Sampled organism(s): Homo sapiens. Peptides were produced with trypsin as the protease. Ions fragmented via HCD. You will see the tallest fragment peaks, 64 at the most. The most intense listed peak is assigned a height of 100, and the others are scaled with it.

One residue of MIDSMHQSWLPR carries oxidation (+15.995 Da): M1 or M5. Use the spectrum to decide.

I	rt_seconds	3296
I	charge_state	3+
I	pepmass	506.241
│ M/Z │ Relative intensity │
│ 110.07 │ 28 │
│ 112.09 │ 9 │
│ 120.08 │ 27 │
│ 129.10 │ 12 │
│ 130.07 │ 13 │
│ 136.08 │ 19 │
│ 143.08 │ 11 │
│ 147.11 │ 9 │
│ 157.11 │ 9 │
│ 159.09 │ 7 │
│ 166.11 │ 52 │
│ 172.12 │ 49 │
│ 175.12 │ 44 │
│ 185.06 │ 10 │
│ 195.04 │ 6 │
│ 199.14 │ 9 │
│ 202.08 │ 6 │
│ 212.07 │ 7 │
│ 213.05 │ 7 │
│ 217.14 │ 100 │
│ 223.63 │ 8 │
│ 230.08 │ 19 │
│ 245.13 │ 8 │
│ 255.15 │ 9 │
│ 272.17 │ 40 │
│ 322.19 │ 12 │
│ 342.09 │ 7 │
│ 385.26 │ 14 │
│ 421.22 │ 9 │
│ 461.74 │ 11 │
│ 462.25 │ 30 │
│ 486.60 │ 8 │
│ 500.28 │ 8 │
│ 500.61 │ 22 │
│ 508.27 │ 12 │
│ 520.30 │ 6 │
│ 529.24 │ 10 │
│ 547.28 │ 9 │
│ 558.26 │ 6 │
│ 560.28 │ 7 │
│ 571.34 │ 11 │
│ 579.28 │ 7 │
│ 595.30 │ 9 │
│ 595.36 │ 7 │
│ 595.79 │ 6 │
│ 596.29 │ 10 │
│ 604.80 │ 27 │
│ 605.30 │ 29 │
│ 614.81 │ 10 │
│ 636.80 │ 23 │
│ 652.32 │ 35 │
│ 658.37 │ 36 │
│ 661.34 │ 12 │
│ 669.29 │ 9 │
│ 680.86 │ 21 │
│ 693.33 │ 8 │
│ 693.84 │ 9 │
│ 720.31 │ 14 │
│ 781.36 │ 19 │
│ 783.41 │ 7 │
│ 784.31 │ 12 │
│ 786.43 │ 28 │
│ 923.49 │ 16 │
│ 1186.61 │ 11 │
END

When tested against b2 at 245.13, y10++ at 636.80 and y11++ at 693.33, the placement at M5 holds and the placement at M1 does not. Modification site M5, peptide MIDSM[+15.9949]HQSWLPR.

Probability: 0.99
Labelled peaks:
175.12  y1
272.17  y2
385.26  y3
571.34  y4
658.37  y5
786.43  y6
923.49  y7
462.25  y7++
579.28  y9++
636.80  y10++
693.33  y11++
245.13  b2
157.11  y1-H2O
255.15  y2-NH3
547.28  y9-CH4SO++
604.80  y10-CH4SO++
661.34  y11-CH4SO++
217.14  a2
110.07  Imm-H
112.09  Imm-R-NH3
159.09  Imm-W
605.30  y10-CH4SO++ isotope
693.84  y11++ isotope